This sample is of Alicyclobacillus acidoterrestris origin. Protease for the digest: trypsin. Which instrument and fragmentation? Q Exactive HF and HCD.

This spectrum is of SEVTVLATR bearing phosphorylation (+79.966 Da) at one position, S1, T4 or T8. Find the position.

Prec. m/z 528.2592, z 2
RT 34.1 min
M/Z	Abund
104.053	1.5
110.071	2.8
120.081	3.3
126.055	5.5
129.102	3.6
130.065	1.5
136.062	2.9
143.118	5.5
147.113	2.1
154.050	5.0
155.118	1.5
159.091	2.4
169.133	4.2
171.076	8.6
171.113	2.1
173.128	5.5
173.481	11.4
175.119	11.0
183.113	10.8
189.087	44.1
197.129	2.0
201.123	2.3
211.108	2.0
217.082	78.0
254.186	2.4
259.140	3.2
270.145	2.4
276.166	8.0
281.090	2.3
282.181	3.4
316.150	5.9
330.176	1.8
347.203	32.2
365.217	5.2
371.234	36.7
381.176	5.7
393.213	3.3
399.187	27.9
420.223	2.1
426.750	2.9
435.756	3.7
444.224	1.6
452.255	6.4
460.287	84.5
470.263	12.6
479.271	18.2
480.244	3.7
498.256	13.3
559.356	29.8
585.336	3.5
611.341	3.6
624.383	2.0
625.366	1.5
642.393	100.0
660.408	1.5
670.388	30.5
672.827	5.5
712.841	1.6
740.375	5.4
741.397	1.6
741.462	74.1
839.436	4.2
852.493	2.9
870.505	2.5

Ion(s) b2 at 217.082, b3 at 316.150 and y6 at 740.375: match for T4, no match for S1. y3 at 347.203, y4 at 460.287 and y5 at 559.356: consistent with T4, not with T8. SEVT[+79.9663]VLATR, modified at T4.

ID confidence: high
Peak assignments: y1 = 175.12 | a2 = 189.09 | b2 = 217.08 | y2-NH3 = 259.14 | y2 = 276.17 | internal VT[+79.9663] = 281.09 | b3 = 316.15 | y3-NH3 = 330.18 | y3 = 347.20 | y7-H3PO4^2 = 371.23 | b4-H3PO4 = 399.19 | y7^2 = 420.22 | y8-H3PO4^2 = 435.76 | y4 = 460.29 | precursor-H3PO4^2 = 479.27 | b5-H3PO4 = 498.26 | y5 = 559.36 | b6-H3PO4 = 611.34 | y6-H3PO4 = 642.39 | y6 = 740.38 | y7-H3PO4 = 741.46 | y7 = 839.44 | y8-H3PO4 = 870.51